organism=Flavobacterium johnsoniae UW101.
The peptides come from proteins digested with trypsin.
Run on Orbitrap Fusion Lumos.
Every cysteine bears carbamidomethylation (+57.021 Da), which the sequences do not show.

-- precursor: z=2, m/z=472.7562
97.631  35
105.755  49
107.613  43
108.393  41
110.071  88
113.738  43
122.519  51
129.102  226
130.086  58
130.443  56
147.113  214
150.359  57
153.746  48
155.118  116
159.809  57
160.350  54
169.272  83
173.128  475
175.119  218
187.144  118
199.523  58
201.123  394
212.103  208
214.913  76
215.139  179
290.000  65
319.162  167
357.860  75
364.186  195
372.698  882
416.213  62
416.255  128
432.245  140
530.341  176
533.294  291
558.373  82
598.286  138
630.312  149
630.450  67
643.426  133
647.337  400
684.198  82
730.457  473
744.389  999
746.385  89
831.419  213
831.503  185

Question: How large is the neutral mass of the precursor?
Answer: The value is 943.498 Da, the product of (m/z − 1.00728) and 2.

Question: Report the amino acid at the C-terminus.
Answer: K (lysine).

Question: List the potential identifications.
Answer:
1. LSPNTLGDK (confidence 0.99)

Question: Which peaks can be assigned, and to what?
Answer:
129.102 → y1-H2O
130.086 → y1-NH3
147.113 → y1
173.128 → a2
187.144 → TL-CO internal
201.123 → b2
212.103 → PN internal
215.139 → TL internal
319.162 → y3
364.186 → y7-NH3^2+
372.698 → y7^2+
416.213 → y8^2+
432.245 → y4
533.294 → y5
598.286 → PNTLGD internal
630.312 → y6-NH3
647.337 → y6
744.389 → y7
831.419 → y8

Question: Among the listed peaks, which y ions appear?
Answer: y1, y3, y4, y5, y6, y7 and y8.

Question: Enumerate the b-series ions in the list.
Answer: b2.